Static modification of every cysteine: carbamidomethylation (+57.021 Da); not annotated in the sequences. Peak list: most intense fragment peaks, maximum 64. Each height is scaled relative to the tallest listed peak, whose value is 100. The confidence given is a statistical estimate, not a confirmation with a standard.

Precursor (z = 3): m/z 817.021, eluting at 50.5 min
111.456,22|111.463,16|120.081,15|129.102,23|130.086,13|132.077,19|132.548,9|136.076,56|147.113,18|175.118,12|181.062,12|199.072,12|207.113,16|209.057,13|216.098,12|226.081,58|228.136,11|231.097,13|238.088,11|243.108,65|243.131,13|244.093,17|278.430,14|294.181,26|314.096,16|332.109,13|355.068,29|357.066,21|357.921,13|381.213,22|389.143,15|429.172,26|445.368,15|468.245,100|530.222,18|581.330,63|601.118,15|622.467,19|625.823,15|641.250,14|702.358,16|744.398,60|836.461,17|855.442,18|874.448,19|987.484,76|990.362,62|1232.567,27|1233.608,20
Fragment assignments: 468.245 y4; 987.484 y8; 243.108 b2; 581.330 y5; 990.362 b9; 744.398 y6; 226.081 b2-NH3; 136.076 imm. Y; 1232.567 y10; 429.172 b4; 294.181 y2; 129.102 y1-H2O; 381.213 y3; 530.222 b5; 147.113 y1; 244.093 int QD; 314.096 int DTD-H2O; 120.081 imm. F; 641.250 b6-H2O; 332.109 int DTD; 130.086 y1-NH3; 231.097 int TE; 216.098 int QD-CO; 228.136 int VQ
Best match: NQDATEDTDVQNMNEYLSSFK
Probability: 0.99
Other candidates: n/a
Elemental formula: C101H153N27O42S | Monoisotopic mass: 2448.0387 Da | Share of listed intensity explained: 67% | Cleavages seen: 12 of 20 | Protein match: Chromodomain-helicase-DNA-binding protein 3 (CHD3, Q12873) | Position in protein: 1267-1287 | Stretches of unproven order: N1-Q2, D3-A4, E6-D9, V10-Q11, N12-M13, N14-E15

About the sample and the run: Sample from Homo sapiens. Peptides were generated by digestion with trypsin. Fragmentation type: HCD.